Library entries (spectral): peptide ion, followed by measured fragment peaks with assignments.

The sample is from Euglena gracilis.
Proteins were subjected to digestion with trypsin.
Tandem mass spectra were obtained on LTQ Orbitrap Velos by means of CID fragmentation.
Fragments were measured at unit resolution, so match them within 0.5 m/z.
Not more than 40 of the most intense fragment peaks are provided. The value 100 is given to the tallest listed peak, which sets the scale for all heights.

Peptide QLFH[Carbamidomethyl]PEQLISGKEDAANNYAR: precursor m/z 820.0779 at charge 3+
517.1 = 6
538.4 = 10
565.3 = 7 "b4-H2O"
566.3 = 12 "b4-NH3"
576.4 = 7 "y10(2+)"
637.4 = 9 "y5"
648.4 = 13 "y12(2+)"
690.9 = 13 "y18(3+)"
708.4 = 12 "y6"
709.4 = 8
740.1 = 27 "y19(3+)"
765.2 = 8
774.4 = 10
775.1 = 7
779.5 = 19 "y7"
780.5 = 13
792.5 = 6 "b6-NH3"
831.8 = 6
894.4 = 23 "y8"
895.5 = 12 "y8 M+1"
930.0 = 10
938.7 = 100 "y17(2+)"
939.6 = 24
967.7 = 13
1023.5 = 33 "y9"
1024.4 = 18 "y9 M+1"
1026.8 = 9 "y18-H2O(2+)"
1027.6 = 8
1033.6 = 15 "b8-NH3"
1034.7 = 7 "b8-NH3 M+1"
1035.7 = 21 "y18(2+)"
1036.6 = 9
1098.7 = 6
1109.3 = 26 "y19(2+)"
1110.1 = 10
1110.7 = 7
1146.7 = 15 "b9-NH3"
1147.8 = 15
1295.7 = 10 "y12"
1296.7 = 8 "y12 M+1"
Assignment confidence: fairly confident